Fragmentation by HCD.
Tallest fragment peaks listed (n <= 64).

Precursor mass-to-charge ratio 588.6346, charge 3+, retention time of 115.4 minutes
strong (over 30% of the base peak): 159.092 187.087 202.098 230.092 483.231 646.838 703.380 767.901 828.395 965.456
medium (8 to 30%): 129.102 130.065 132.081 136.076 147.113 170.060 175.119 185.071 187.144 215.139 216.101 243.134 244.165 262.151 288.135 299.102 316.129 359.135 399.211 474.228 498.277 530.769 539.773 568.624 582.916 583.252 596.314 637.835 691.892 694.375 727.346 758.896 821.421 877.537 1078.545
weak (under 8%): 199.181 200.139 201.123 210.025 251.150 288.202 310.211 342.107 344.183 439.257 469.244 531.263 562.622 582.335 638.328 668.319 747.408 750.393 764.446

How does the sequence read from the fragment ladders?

The precursor m/z of 588.6346 at charge 3+ translates to a neutral mass of 1762.882 Da.

Start at 19.018 (water plus a proton) and follow the y series from the C-terminus:
y1 175.119: +156.101 = R
y2 262.151: +87.032 = S
y3 399.211: +137.060 = H
y4 498.277: +99.066 = V
y6 727.346: +229.069 = a gap consistent with D + N
y7 828.395: +101.049 = T
y8 965.456: +137.061 = H
y9 1078.545: +113.089 = L/I
From the final y ion to the whole peptide (MH+): 685.34 = an open gap

From a start of one proton (1.007), the b ions read from the N-terminal end:
b 230.092: +229.085 = a gap consistent with D + N
b 359.135: +129.043 = E

Given the precursor mass, the b ion at 359.135 and the y ion at 1078.545 break bonds that are 327.22 apart: an open gap

So far the sequence reads [229.085 Da]E[327.22 Da]LHT[229.069 Da]VHSR, with masses in place of the unread parts. L = Leu or Ile.

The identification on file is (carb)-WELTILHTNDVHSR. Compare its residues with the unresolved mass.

229.085: (carb)-W, 229.085 by calculation
327.22: LTI, 327.216 by calculation
229.069: ND, 229.070 by calculation
Total: 1762.875 Da calculated, 1762.882 Da from the precursor.

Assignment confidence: confident, 99%
Identified fragments: y1 at 175.119, y2 at 262.151, y3 at 399.211, y4 at 498.277, y6 at 727.346, y7 at 828.395, y8 at 965.456, y8^2+ at 483.231, y9 at 1078.545, y9^2+ at 539.773, y10^2+ at 596.314, y11^2+ at 646.838, y12^2+ at 703.380, y13^2+ at 767.901, b1 at 230.092, b2 at 359.135, y8-H2O^2+ at 474.228, y9-H2O^2+ at 530.769, y9-NH3^2+ at 531.263, y11-H2O^2+ at 637.835, y11-NH3^2+ at 638.328, y12-H2O^2+ at 694.375, y13-H2O^2+ at 758.896, a1 at 202.098, internal LT-CO at 187.144, internal LT at 215.139, internal EL at 243.134, internal LH at 251.150, internal ELT at 344.183, immonium W at 159.092